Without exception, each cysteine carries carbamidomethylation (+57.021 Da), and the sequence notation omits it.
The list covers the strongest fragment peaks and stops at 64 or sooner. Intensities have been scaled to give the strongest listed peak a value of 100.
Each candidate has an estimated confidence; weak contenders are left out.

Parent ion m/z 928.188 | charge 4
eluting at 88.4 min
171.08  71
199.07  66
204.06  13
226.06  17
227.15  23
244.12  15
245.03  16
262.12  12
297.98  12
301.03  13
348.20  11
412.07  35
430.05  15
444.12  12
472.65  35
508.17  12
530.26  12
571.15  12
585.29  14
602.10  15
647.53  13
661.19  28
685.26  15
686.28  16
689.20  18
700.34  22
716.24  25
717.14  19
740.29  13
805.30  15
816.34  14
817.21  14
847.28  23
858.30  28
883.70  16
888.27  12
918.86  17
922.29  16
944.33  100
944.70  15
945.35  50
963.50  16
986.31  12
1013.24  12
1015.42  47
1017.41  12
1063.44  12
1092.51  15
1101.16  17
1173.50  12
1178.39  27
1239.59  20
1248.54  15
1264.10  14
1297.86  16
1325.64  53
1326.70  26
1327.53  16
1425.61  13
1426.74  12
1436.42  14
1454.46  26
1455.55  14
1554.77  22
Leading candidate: VVVAENFDEIVNNEDKDVLIEFYAPWCGHCK
Assignment confidence: 90%
Modified residues: only the fixed ones
Molecular formula: C166H245N41O52S2
Bond coverage: 11 of 30
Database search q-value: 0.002
Residues the ladder does not order: V3-I10, N12-I20, C27-G28, H29-K31
Fragment ions: a2 171.08 | b2 199.07 | y3 444.12 | y7 2+ 472.65 | y8 2+ 508.17 | y5 661.19 | y6 847.28 | y7 944.33 | b9-NH3 986.31 | y8 1015.42 | b19-NH3 2+ or b19-H2O 2+ 1063.44 | y9 1178.39 | y20 2+ 1248.54 | y21 2+ 1297.86 | y10 1325.64 | y10 isotope 1326.70 | b13-H2O 1425.61 | b13-H2O isotope 1426.74 | y11 1454.46 | y11 isotope 1455.55 | b14-H2O 1554.77

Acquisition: Digestion was done with trypsin. Acquired with HCD fragmentation. Low-resolution MS/MS; allow 0.5 m/z on fragment masses.